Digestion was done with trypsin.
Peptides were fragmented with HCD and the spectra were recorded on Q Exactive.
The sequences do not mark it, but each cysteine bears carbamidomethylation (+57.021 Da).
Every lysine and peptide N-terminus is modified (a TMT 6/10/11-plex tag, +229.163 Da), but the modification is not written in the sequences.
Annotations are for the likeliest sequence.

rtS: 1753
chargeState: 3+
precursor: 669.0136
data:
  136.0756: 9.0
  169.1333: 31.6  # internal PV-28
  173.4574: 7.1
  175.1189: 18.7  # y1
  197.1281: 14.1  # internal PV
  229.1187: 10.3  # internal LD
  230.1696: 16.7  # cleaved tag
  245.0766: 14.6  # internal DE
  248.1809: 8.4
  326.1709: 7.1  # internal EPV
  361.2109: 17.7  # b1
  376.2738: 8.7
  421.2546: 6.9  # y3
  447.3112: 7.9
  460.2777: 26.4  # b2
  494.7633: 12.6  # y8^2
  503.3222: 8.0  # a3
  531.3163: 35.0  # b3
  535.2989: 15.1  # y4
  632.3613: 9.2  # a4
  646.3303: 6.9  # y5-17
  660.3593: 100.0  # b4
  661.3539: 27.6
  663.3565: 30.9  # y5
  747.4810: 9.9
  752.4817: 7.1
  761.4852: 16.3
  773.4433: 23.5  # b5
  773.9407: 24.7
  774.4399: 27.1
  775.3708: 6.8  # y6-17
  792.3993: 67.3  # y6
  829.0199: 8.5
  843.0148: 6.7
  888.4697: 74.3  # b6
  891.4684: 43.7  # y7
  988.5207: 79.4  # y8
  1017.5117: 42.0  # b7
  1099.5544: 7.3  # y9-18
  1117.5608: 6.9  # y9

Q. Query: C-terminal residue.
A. That is arginine (R).

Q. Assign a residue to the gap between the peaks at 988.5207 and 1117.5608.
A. The spacing of 129.0401 matches glutamate (E), whose residue mass is 129.0426.

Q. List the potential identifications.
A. MVAELDEPVEQNFVR
ID confidence: secure, 99%
Also possible: none close

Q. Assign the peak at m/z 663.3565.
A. Ion y5 is the peak at m/z 663.3565: the last 5 residues (QNFVR), charge 1+.